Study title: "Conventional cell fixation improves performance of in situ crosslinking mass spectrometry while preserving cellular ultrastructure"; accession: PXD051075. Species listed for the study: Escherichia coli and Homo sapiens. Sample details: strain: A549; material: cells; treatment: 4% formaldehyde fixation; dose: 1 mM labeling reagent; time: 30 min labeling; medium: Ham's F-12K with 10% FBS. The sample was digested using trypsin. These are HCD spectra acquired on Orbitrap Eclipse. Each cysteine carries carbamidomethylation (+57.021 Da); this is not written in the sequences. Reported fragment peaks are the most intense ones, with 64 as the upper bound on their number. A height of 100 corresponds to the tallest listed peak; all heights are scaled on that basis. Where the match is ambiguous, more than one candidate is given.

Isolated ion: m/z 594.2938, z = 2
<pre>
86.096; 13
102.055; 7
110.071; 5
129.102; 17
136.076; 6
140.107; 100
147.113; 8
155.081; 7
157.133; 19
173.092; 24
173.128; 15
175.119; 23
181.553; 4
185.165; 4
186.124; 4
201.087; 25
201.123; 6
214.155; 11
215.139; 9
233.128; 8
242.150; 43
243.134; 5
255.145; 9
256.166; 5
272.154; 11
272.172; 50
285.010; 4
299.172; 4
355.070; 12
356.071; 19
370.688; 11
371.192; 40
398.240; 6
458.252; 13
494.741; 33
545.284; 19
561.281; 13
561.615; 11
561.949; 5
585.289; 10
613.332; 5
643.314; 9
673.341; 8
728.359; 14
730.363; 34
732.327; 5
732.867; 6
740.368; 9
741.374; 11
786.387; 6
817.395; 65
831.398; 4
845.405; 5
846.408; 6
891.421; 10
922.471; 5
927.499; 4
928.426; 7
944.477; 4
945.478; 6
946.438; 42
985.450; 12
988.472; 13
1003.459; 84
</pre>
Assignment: K[Propionyl]GESGQSWPR
Certainty: 90%
Close rivals: none in contention
PTMs: propionylation on K1; Calculated mass: 1186.5731 Da; Precursor error: -0.0 ppm; Share of listed intensity explained: 49%; Bonds covered: 9 of 9; Source protein: Prostaglandin E synthase 3 (PTGES3, Q15185); Taxon: Homo sapiens
Peak annotations: immonium E 102.06, a1 157.13, y1 175.12, a2 214.16, b2 242.15, y2-NH3 255.15, y2 272.17, b3 371.19, y3 458.25, y4 545.28, parent-H2O++ 585.29, y5 673.34, y6 730.36, y7 817.40, y8-H2O 928.43, y8 946.44, y9-H2O 985.45, y9 1003.46